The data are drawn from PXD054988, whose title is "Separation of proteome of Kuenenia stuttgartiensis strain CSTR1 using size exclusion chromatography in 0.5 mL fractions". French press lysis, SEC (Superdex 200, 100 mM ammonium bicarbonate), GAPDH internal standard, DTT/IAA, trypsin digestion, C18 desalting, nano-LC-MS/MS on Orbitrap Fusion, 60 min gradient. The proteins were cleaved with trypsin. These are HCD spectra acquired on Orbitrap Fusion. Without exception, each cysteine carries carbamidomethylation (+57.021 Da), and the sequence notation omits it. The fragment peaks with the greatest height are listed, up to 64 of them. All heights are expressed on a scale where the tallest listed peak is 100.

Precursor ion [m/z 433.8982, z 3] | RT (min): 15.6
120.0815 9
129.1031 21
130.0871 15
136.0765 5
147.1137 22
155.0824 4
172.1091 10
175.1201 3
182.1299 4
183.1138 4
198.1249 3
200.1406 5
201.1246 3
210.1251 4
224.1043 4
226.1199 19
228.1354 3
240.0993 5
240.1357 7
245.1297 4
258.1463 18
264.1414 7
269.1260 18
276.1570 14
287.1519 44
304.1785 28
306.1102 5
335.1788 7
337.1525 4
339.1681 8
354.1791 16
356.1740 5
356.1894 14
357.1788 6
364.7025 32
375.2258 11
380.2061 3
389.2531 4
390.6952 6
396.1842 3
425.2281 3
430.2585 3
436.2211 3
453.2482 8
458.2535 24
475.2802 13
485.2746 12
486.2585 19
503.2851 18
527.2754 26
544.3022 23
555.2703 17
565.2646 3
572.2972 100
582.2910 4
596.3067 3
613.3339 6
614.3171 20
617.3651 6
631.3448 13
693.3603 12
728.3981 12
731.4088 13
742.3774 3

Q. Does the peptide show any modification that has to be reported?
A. Nope.

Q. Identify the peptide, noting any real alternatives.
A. {"FRPGNPQQVEK": 0.99}

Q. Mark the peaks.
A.
ion	m/z
b5	572.2972
b2-NH3	287.1519
y6^2	364.7025
b2	304.1785
b4	458.2535
a5	544.3022
y1	147.1137
y1-H2O	129.1031
y5-NH3	614.3171
y4-NH3	486.2585
PQ internal	226.1199
y4	503.2851
y2-H2O	258.1463
PGN internal	269.1260
b5-NH3	555.2703
PQQ internal	354.1791
y1-NH3	130.0871
y2	276.1570
y6-NH3^2	356.1894
y5	631.3448
y6	728.3981
y4-H2O	485.2746
y3	375.2258
Imm-F	120.0815
QVE-H2O internal	339.1681
PQQV internal	453.2482
b6^2	335.1788
QVE internal	357.1788
b7-NH3^2	390.6952
y5-H2O	613.3339
QV-CO internal	200.1406
PQQVE internal	582.2910
PG internal	155.0824
PQ-CO internal	198.1249
QV internal	228.1354
a4	430.2585
RPGN internal	425.2281

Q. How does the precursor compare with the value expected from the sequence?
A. By calculation the m/z is 433.8983, which means an error of -0.3 ppm.

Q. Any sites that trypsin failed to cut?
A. It has none.

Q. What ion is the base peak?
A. m/z 572.2972 is identified as b5, representing the first 5 residues (FRPGN), charge 1+.

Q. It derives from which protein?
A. DNA-directed RNA polymerase subunit beta (rpoB, Q1Q128, Kuenenia stuttgartiensis), residues 300 to 310.